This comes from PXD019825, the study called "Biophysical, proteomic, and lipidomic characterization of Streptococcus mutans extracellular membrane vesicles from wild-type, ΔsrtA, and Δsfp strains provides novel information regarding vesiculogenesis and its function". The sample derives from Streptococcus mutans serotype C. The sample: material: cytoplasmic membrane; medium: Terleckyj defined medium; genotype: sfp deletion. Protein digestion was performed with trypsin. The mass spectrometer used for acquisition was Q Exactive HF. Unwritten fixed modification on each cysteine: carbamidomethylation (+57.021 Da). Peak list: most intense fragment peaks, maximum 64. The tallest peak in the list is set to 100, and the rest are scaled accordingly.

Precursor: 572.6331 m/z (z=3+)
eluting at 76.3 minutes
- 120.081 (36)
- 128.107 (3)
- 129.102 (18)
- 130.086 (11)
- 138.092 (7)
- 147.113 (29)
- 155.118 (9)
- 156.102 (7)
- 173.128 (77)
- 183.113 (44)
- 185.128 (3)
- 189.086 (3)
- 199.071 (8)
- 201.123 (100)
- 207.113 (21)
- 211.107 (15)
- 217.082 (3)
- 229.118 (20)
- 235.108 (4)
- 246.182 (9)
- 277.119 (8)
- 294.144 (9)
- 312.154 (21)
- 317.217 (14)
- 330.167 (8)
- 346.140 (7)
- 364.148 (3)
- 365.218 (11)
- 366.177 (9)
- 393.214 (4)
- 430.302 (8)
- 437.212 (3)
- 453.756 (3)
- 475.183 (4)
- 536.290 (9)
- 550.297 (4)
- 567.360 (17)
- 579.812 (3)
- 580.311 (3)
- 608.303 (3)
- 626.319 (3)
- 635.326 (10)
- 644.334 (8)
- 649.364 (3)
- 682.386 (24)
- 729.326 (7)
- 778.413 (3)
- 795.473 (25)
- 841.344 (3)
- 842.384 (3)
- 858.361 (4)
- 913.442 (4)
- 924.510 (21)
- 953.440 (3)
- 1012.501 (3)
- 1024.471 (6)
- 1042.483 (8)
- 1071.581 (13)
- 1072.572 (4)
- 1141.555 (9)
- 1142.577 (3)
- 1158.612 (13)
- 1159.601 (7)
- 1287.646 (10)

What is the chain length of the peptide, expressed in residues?
Number of residues: 15.

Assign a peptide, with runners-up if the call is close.
  EVTVESFELDHIAVK	very high, 99%

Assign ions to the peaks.
201.12 [a2]; 120.08 [imm. F]; 147.11 [y1]; 795.47 [y7]; 682.39 [y6]; 207.11 [int. SF-CO]; 924.51 [y8]; 312.15 [b3-H2O]; 229.12 [b2]; 129.10 [y1-H2O]; 567.36 [y5]; 211.11 [b2-H2O]; 317.22 [y3]; 1071.58 [y9]; 1158.61 [y10]; 130.09 [y1-NH3]; 1287.65 [y11]; 635.33 [y11-H2O²⁺]; 246.18 [y2]; 536.29 [y9²⁺]; 366.18 [int. LDH]; 199.07 [int. ES-H2O]; 330.17 [b3]; 277.12 [int. FE]; 430.30 [y4]; 644.33 [y11²⁺]; 346.14 [int. ESF-H2O]; 235.11 [int. SF]; 217.08 [int. ES]; 580.31 [y10²⁺ iso1]; 579.81 [y10²⁺]; 364.15 [int. ESF]; 437.21 [int. DHIA]; 185.13 [int. IA]; 453.76 [y8-H2O²⁺]; 189.09 [int. ES-CO]